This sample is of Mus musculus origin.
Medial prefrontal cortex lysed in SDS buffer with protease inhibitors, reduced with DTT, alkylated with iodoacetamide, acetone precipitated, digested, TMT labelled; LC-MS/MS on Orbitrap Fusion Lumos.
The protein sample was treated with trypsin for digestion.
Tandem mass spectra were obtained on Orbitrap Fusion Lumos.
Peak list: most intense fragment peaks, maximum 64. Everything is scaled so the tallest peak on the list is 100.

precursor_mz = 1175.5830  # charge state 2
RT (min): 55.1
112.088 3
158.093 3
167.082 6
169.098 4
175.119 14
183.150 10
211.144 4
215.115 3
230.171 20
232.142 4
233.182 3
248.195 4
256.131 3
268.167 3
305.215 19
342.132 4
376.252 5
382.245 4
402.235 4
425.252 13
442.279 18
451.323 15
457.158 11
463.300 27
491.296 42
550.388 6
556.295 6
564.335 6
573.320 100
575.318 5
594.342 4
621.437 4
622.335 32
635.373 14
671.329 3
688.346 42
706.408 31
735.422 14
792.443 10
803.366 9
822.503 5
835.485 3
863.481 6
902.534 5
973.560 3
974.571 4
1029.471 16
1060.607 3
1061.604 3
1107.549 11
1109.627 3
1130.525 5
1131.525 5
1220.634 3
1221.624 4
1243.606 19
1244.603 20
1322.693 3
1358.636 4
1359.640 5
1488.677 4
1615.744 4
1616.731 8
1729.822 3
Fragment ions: 112.088 -> immonium R-NH3; 158.093 -> y1-NH3; 175.119 -> y1; 183.150 -> int. PI-CO; 211.144 -> int. PI; 215.115 -> y2-NH3; 232.142 -> y2; 268.167 -> int. PIG; 305.215 -> tag ion; 342.132 -> int. PED; 425.252 -> y4-NH3; 442.279 -> y4; 457.158 -> int. PEDD; 463.300 -> a1; 491.296 -> b1; 556.295 -> y5-NH3; 573.320 -> y5; 594.342 -> a2; 622.335 -> b2; 688.346 -> y6; 735.422 -> b3; 792.443 -> b4; 835.485 -> a5; 863.481 -> b5; 1029.471 -> y9; 1107.549 -> b7; 1130.525 -> y10; 1131.525 -> y10 13C; 1220.634 -> b8; 1243.606 -> y11; 1244.603 -> y11 13C; 1358.636 -> y12; 1359.640 -> y12 13C; 1615.744 -> y15
Hits: {"[TMTpro]-WMLGAEDLTPEDDMPIGR": "almost certain"}
Chemical formula: C96[13C]7H161N23[15N]2O33S2; Calculated monoisotopic mass: 2349.1306 Da; Matched intensity: 72%; Bond coverage: 14 of 17; Neutral mass: 2349.151 Da